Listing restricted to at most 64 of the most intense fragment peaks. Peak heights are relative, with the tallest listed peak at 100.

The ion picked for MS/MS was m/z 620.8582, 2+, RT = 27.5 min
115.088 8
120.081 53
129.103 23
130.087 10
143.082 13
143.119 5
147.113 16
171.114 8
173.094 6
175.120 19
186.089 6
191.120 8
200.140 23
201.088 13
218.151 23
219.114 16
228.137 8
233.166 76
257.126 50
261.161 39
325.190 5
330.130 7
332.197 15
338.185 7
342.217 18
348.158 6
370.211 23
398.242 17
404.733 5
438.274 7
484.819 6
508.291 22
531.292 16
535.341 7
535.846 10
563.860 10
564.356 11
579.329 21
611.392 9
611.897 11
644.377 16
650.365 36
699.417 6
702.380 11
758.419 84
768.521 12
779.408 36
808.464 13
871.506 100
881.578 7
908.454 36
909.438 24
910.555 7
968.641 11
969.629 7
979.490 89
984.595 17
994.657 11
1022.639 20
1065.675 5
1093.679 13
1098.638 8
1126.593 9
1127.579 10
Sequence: AANIININLER 99%
Modified residues: none
Formula: C53H93N17O17
Precursor mass error: +6.7 ppm
Explained intensity: 32%
Backbone bonds with an ion: 7 of 10
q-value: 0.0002
From protein: Phosphate uptake regulator PhoU (C3Y92_05230, A0A4P6HJB1)
Order not fixed by the main ion series: N8-E10
Peak identities:
  175.120 y1
  531.292 y4
  644.377 y5
  758.419 y6
  871.506 y7
  984.595 y8
  1098.638 y9
  143.082 b2
  257.126 b3
  370.211 b4
  579.329 b6-H2O
  115.088 a2
  342.217 a4
Probably mixed in: LFAEEAAGLYR, 2+, precursor 620.33. Ions: b2 261.161, b3 332.197, y2 338.185, y4 508.291, y6 650.365, y7 779.408, y8 908.454, y9 979.490

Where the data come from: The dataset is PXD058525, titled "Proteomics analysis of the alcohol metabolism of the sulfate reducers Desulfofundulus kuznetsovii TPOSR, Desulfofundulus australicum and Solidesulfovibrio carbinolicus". Recorded for this sample: material: cells; genotype: wild type; treatment: electron donor: ethanol; dose: 20 mM; medium: sulfate basal medium with cobalt and vitamin B12; time: mid-exponential phase. Digested with trypsin. MS instrument: Orbitrap Exploris 480 | fragmentation: HCD.